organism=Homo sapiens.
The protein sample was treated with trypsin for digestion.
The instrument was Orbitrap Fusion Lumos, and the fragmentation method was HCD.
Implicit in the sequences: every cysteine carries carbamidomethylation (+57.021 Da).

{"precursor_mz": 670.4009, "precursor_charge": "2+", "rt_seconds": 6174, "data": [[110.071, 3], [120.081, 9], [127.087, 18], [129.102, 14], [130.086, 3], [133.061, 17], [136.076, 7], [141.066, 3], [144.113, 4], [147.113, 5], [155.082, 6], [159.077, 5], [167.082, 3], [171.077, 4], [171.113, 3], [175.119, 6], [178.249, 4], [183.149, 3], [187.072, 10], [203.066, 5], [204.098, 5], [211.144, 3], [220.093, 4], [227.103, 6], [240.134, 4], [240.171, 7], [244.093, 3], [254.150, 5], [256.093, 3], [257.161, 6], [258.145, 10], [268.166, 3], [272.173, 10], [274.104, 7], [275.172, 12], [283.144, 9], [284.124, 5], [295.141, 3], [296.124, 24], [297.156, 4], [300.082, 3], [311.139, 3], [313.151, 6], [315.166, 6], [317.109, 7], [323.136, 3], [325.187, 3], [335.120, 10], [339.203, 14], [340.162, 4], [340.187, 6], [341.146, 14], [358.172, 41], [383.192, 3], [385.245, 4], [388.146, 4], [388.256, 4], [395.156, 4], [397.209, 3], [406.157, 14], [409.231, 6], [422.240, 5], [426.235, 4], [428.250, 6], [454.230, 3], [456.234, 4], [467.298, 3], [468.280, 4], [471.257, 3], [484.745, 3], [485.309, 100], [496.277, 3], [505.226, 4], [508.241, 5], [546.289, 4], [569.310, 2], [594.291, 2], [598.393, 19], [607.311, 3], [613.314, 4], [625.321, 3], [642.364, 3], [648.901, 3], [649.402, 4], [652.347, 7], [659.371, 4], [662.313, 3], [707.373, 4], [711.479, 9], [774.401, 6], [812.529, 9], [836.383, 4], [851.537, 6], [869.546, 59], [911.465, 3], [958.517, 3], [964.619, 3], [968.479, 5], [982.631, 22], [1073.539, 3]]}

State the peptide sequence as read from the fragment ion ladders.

Given a precursor m/z of 670.4009 and a charge of 2+, the neutral mass equals 1338.787 Da.

The y series is read from the C-terminus and starts from water plus a proton (19.018):
y1 147.113: +128.095 = K
y2 275.172: +128.059 = Q
y3 388.256: +113.084 = L/I
y4 485.309: +97.053 = P
y5 598.393: +113.084 = L/I
y6 711.479: +113.086 = L/I
y7 812.529: +101.050 = T
y8 869.546: +57.017 = G
y9 982.631: +113.085 = L/I
Mass difference, last y ion to MH+: 357.16 = residues left unassigned

b ladder from the N-terminus, baseline proton = 1.007:
b 187.072: +186.065 = a gap consistent with W, or A + D, or E + G
b 358.172: +171.100 = K(+43.01)
b 471.257: +113.085 = L/I

That gives [186.065]K[+43.0058]LGTLLPLQK; these steps do not settle the rest. L stands for leucine or isoleucine, which have the same mass.

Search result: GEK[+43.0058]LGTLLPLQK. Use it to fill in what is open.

Gap 186.065 -> GE (186.064)
Calculated mass 1338.787 Da; observed 1338.787 Da.

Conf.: probable, 90%
What each peak is:
129.10 y1-H2O
130.09 y1-NH3
147.11 y1
159.08 a2
171.11 int. LG
183.15 int. LP-CO
187.07 b2
211.14 int. LP
257.16 y2-H2O
258.15 y2-NH3
275.17 y2
315.17 b6++
339.20 int. PLQ
340.16 b3-H2O
341.15 b3-NH3
358.17 b3
385.25 int. LGTL
388.26 y3
428.25 b8++
454.23 b4-NH3
467.30 y4-H2O
468.28 y4-NH3
471.26 b4
485.31 y4
598.39 y5
711.48 y6
812.53 y7
851.54 y8-H2O
869.55 y8
964.62 y9-H2O
982.63 y9